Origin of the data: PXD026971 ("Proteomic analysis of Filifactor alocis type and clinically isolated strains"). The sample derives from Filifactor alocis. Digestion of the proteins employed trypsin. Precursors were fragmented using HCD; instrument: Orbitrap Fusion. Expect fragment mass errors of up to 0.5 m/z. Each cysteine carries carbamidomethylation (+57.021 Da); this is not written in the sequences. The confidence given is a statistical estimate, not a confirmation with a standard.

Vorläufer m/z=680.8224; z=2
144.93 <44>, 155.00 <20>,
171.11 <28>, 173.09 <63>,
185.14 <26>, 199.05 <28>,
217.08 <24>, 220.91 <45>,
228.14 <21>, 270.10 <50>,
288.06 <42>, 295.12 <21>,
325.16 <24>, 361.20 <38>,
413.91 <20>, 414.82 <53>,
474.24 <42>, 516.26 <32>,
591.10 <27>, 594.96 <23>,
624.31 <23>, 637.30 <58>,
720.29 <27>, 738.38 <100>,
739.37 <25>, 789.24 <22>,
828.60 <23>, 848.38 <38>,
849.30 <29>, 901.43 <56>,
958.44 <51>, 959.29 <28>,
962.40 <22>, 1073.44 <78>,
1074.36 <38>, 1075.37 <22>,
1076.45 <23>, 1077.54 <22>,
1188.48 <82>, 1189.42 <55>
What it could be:
* ATDDGYTYLSVR: very strong, 99%
PTMs: none
Elemental formula: C59H89N15O22
Calculated monoisotopic mass: 1359.6307 Da
Mass error: -0.3 ppm
Share of listed intensity explained: 62%
Observed mass: 1359.630 Da
Peptide ends: one end was not made by the enzyme
Residues the ladder does not order: A1-T2, S10-R12
Peak assignments: 144.93 a(2), 155.00 b(2)-H2O, 173.09 b(2), 270.10 b(3)-H2O, 288.06 b(3), 361.20 y(3), 474.24 y(4), 594.96 y(10)²⁺, 637.30 y(5), 720.29 y(6)-H2O, 738.38 y(6), 739.37 y(6) iso1, 901.43 y(7), 958.44 y(8), 959.29 y(8) iso1, 1073.44 y(9), 1074.36 y(9) iso1, 1188.48 y(10), 1189.42 y(10) iso1